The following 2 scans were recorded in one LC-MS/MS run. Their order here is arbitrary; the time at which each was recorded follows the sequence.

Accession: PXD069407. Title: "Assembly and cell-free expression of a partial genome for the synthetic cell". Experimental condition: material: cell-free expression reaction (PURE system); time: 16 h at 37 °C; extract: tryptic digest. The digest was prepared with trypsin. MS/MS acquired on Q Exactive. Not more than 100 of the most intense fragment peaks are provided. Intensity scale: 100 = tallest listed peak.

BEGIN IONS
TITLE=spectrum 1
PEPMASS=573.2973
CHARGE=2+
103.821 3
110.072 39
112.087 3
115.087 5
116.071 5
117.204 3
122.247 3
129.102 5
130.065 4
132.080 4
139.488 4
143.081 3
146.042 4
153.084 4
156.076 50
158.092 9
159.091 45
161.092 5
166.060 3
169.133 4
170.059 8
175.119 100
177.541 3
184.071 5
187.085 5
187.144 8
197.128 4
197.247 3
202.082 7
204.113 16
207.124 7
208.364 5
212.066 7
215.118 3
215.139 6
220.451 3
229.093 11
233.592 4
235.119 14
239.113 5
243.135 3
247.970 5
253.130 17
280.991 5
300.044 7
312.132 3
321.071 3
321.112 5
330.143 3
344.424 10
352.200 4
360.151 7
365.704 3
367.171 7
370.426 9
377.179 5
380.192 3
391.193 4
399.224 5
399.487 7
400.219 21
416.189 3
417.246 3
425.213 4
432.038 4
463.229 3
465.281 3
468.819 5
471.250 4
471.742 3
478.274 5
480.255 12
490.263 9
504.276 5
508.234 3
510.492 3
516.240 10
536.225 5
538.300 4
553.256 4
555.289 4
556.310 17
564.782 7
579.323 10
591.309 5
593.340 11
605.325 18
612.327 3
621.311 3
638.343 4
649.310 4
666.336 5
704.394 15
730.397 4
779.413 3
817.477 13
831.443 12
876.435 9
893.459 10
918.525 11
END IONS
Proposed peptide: WQTHLINPH
Estimated probability: 0.99
Competing matches: nothing close
Interpreted peaks:
  156.076 y1
  253.130 y2
  367.171 y3
  480.255 y4
  593.340 y5
  730.397 y6
  365.704 y6²⁺
  831.443 y7
  416.189 b3
  553.256 b4
  666.336 b5
  779.413 b6
  893.459 b7
  235.119 y2-H2O
  463.229 y4-NH3
  471.250 y8-H2O²⁺
  471.742 y8-NH3²⁺
  536.225 b4-NH3
  649.310 b5-NH3
  876.435 b7-NH3
  638.343 a5
  564.782 prec-NH3²⁺
  465.281 int THLI
  478.274 int HLIN
  110.072 imm. H
  159.091 imm. W
tR = 64.8 min

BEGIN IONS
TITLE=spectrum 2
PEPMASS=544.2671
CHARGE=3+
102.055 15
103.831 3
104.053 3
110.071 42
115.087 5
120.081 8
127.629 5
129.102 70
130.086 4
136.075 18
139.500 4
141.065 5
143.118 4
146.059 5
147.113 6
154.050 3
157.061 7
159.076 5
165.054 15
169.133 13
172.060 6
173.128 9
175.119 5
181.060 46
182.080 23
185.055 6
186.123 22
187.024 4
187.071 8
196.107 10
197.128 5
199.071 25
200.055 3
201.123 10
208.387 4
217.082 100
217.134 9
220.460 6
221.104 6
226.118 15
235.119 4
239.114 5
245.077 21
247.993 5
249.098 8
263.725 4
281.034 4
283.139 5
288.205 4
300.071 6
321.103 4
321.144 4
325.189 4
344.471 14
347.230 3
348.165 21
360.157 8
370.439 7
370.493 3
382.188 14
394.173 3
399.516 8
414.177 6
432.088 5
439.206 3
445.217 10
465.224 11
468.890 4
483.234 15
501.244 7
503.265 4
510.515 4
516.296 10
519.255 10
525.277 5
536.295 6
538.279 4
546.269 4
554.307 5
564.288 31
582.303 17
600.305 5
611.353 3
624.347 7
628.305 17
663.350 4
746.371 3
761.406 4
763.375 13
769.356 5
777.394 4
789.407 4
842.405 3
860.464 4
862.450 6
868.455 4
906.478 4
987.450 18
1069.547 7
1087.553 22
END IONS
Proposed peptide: DENGKPQVPFHTVY
Estimated probability: 0.99
Competing matches: nothing close
Interpreted peaks:
  182.080 y1
  519.255 y4
  763.375 y6
  382.188 y6²⁺
  862.450 y7
  1087.553 y9
  245.077 b2
  321.144 b6²⁺
  769.356 b7
  483.234 b9²⁺
  501.244 y4-H2O
  1069.547 y9-H2O
  217.082 a2
  582.303 int PFHTV
  102.055 imm. E
  110.071 imm. H
  120.081 imm. F
  136.075 imm. Y
tR = 80.0 min